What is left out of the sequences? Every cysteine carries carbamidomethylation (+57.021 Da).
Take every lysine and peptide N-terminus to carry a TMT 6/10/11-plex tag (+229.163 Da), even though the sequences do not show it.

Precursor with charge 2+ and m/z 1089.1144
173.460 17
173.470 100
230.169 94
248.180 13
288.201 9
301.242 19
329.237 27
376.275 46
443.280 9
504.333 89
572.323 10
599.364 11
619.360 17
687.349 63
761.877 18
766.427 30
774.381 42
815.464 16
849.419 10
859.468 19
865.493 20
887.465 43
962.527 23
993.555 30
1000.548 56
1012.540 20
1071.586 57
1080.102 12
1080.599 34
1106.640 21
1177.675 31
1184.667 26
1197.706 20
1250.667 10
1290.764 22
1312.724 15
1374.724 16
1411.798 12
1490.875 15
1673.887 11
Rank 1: VNEDSILAIQVFDQK
Reliability: 99%
Calculated monoisotopic mass: 2176.2145 Da; Precursor mass error: -0.1 ppm; Explained intensity: 75%; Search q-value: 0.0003; Organism: Chaetomium thermophilum; Residues the ladder does not order: none
Annotated peaks: [(230.169, "cleaved tag"), (301.242, "a1+"), (329.237, "b1+"), (376.275, "y1+"), (443.280, "b2+"), (504.333, "y2+"), (572.323, "b3+"), (619.360, "y3+"), (687.349, "b4+"), (766.427, "y4+"), (774.381, "b5+"), (859.468, "y13-NH3++"), (865.493, "y5+"), (887.465, "b6+"), (993.555, "y6+"), (1000.548, "b7+"), (1071.586, "b8+"), (1080.102, "precursor-H2O++"), (1080.599, "precursor-NH3++"), (1106.640, "y7+"), (1177.675, "y8+"), (1184.667, "b9+"), (1290.764, "y9+"), (1312.724, "b10+"), (1411.798, "b11+"), (1490.875, "y11+"), (1673.887, "b13+")]

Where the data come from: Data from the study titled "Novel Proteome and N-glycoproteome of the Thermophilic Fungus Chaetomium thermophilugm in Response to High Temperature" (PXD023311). Organism: Thermochaetoides thermophila. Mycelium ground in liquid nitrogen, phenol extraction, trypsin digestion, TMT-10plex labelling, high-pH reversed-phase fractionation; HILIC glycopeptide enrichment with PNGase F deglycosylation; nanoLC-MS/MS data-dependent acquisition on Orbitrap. Conditions of this sample: strain: CGMCC 3.17990; material: mycelium; medium: CCM medium; time: 3 days growth; temperature: 30, 50 and 55 °C mixed in one TMT set; fraction: 1. Digestion was done with trypsin. Precursors were fragmented using HCD; instrument: Q Exactive Plus.